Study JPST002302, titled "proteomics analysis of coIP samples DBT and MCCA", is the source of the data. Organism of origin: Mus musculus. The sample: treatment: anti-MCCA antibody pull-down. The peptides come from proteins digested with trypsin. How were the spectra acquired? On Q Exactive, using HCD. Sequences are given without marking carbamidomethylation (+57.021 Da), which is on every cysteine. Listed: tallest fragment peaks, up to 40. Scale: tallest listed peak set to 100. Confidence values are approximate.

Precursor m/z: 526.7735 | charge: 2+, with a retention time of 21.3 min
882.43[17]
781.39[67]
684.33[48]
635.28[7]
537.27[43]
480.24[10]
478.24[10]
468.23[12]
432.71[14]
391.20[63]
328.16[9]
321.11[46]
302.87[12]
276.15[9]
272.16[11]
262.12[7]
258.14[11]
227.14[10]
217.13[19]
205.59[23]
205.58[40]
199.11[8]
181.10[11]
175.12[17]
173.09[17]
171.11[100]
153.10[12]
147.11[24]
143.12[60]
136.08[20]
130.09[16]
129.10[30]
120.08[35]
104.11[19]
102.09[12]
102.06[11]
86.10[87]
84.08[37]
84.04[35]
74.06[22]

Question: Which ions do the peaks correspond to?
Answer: 147.11 is y1 +K; 276.15 is y2 +E; 480.24 is y4 +GF; 537.27 is y5 +G; 684.33 is y6 +F; 781.39 is y7 +P; 391.20 is y7 2+; 882.43 is y8 +T; 171.11 is b2 +VA; 272.16 is b3 +T; 129.10 is y1-H2O; 130.09 is y1-NH3; 258.14 is y2-H2O; 432.71 is y8-H2O 2+; 468.23 is y9-H2O 2+; 153.10 is b2-H2O; 143.12 is a2; 173.09 is AT internal; 181.10 is TP-H2O internal; 199.11 is TP internal; 262.12 is FGG internal; 635.28 is PFGGFE internal; 74.06 is Imm-T; 84.04 is Imm-E-H2O; 84.08 is Imm-K-NH3; 102.06 is Imm-E; 120.08 is Imm-F

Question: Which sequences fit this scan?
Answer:
1. VATPFGGFEK (0.99)

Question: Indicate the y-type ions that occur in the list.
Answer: y1, y2, y4, y5, y6, y7 and y8.

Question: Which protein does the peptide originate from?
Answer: Myozenin-2 (Myoz2, Q9JJW5), residues 188 to 197.

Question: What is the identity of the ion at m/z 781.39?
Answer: m/z 781.39 is labelled y7, which refers to the last 7 residues (PFGGFEK), charge 1+.

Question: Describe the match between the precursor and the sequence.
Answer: Theory gives m/z 526.7742; the error is then -1.3 ppm.